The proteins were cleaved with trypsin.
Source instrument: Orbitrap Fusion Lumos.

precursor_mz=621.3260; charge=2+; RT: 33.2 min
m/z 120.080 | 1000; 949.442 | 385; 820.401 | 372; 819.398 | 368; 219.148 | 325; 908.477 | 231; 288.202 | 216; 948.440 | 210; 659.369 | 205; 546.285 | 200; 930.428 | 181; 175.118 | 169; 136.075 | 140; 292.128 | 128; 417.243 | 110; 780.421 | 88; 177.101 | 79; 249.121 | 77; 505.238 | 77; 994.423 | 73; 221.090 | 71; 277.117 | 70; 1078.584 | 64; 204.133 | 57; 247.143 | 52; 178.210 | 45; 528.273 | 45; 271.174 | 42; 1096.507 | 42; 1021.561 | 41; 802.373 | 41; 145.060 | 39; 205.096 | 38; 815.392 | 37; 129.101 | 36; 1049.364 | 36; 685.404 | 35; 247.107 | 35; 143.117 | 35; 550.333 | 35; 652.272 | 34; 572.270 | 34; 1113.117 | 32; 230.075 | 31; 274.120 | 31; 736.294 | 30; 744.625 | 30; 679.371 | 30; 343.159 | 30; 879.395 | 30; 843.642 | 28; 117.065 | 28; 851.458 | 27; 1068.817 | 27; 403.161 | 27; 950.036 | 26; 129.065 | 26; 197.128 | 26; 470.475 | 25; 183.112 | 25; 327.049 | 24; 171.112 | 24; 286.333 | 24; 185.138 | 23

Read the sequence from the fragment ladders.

The precursor ion at m/z 621.3260 carries charge 2+, so its neutral mass is 1240.637 Da.

y series read C-terminus first; origin at water plus a proton (19.018):
y1 175.118: +156.100 = R
y2 288.202: +113.084 = L/I
y4 550.333: +262.131 = a gap that may be V + Y (this step gives no order)
y5 679.371: +129.038 = E
y6 780.421: +101.050 = T
y7 851.458: +71.037 = A
y8 908.477: +57.019 = G
y9 1021.561: +113.084 = L/I
y10 1078.584: +57.023 = G
Intact peptide (MH+) less the final y ion: 163.06 = Y

What the steps support is YGLGATE[262.131]LR; they leave the rest open. L is written for L/I.

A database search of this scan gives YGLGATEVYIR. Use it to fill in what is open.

262.131 Da is VY, whose residues add up to 262.132.
Its calculated mass is 1240.645 Da, and the precursor gives 1240.637.

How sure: 0.99
Ion assignments: 136.075 (Y immonium), 175.118 (y1), 221.090 (b2), 271.174 (y2-NH3), 288.202 (y2), 550.333 (y4), 679.371 (y5), 780.421 (y6), 851.458 (y7), 908.477 (y8), 1021.561 (y9), 1078.584 (y10)
Likely co-fragmented peptide: SGFEC(cam)LEEIR/2 at m/z 620.28, with 145.060 (b2), 292.128 (b3), 417.243 (y3), 546.285 (y4), 659.369 (y5), 819.398 (y6), 948.440 (y7)